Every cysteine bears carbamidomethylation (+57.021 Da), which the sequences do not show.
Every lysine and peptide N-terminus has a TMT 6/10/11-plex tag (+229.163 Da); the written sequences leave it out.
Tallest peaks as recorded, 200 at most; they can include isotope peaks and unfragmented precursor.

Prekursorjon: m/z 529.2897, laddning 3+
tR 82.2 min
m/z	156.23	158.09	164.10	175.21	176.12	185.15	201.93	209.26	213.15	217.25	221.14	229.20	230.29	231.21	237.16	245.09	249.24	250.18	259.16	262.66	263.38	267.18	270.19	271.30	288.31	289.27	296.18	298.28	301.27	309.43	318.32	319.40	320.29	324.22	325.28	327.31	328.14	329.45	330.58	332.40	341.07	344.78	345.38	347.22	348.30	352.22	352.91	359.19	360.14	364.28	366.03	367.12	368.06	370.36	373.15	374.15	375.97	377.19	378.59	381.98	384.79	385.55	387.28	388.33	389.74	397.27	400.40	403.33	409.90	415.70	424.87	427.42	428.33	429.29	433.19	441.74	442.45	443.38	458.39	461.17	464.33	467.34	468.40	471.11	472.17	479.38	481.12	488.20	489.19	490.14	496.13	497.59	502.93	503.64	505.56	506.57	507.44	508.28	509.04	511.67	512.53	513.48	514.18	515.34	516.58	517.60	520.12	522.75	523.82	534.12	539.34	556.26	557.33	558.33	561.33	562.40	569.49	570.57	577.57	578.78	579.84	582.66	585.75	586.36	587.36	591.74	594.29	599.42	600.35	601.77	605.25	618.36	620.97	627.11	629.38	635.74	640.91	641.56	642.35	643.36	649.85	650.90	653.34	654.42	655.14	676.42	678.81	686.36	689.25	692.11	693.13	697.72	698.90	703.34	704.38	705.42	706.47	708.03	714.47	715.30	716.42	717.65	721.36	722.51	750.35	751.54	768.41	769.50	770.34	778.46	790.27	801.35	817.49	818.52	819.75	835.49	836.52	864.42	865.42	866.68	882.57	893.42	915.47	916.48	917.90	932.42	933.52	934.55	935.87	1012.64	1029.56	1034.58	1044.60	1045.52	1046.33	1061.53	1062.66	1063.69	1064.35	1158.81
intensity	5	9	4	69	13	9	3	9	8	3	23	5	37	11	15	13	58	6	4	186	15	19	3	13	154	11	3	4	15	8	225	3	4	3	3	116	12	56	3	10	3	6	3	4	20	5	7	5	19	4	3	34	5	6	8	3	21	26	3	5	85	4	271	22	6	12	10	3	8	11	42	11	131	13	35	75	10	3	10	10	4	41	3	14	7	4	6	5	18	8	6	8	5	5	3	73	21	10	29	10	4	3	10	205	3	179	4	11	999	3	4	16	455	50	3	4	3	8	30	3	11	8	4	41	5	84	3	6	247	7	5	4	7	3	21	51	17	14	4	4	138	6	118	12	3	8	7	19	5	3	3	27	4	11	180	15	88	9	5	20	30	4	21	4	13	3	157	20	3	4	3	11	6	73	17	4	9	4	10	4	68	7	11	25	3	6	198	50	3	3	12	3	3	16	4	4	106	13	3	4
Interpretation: VVEFNDEHVLR
Conf.: high, 99%
Runners-up: none close
Modifications: only the fixed ones
Elemental formula: C68[13C]4H113N18[15N]O21
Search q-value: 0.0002
Precursor neutral mass: 1584.847 Da
Residues the ladder does not order: none
Fragment annotation:
y1	175.21
y4²⁺	262.66
y2	288.31
y5-H2O²⁺	318.32
y5²⁺	327.31
b1	329.45
y6²⁺	384.79
y3	387.28
y3 isotope	388.33
b2	428.33
b2 isotope	429.29
y7²⁺	441.74
b6²⁺	467.34
y8²⁺	515.34
b3	557.33
b3 isotope	558.33
b8-H2O²⁺ or b8-NH3²⁺	591.74
b8²⁺	600.35
y10²⁺	629.38
b9²⁺	649.85
y5	653.34
y5 isotope	654.42
b4	704.38
b4 isotope	705.42
b10²⁺	706.47
y6	768.41
y6 isotope	769.50
b5	818.52
y7	882.57
b6-NH3	916.48
b6	933.52
b6 isotope	934.55
b7	1062.66
b7 isotope	1063.69

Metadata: Sample from Paratrimastix pyriformis. Experimental condition: material: cells; tmt channels: differential centrifugation subcellular fractions (LOPIT). Digestion was done with trypsin. Mass spectrometer: Orbitrap Fusion. Fragmentation method: CID. Expect fragment mass errors of up to 0.5 m/z.